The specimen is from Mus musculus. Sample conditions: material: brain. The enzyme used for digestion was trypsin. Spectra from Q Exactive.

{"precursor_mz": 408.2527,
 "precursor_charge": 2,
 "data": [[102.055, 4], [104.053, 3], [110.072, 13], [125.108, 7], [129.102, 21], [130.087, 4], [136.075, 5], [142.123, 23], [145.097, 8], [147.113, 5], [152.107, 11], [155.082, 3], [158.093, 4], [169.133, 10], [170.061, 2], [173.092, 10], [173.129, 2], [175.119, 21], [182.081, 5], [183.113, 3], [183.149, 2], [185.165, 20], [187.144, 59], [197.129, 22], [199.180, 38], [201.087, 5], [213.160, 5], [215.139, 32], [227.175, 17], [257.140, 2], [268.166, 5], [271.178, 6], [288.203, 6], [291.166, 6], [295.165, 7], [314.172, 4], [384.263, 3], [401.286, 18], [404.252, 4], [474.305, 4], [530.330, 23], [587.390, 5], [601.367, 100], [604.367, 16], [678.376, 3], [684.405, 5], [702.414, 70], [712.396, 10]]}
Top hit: LTAELLR (99%)
Mods: none; Calculated monoisotopic mass: 814.4913 Da; Precursor mass error: -0.5 ppm; Share of listed intensity explained: 70%; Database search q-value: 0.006; From protein: Serine/threonine-protein kinase Nek10 (Nek10, Q3UGM2); Protein positions: 269-275; Species: Mus musculus; Residues the ladder does not order: none
Ion assignments: y1 at 175.12, y2 at 288.20, y3 at 401.29, y4 at 530.33, y5 at 601.37, y6 at 702.41, b2 at 215.14, y1-NH3 at 158.09, y2-NH3 at 271.18, y3-NH3 at 384.26, y6-H2O at 684.41, b2-H2O at 197.13, b3-H2O at 268.17, a2 at 187.14, TA-CO internal at 145.10, TA-H2O internal at 155.08, TA internal at 173.09, LL-CO internal at 199.18, AE internal at 201.09, LL internal at 227.18, AEL internal at 314.17, immonium E at 102.06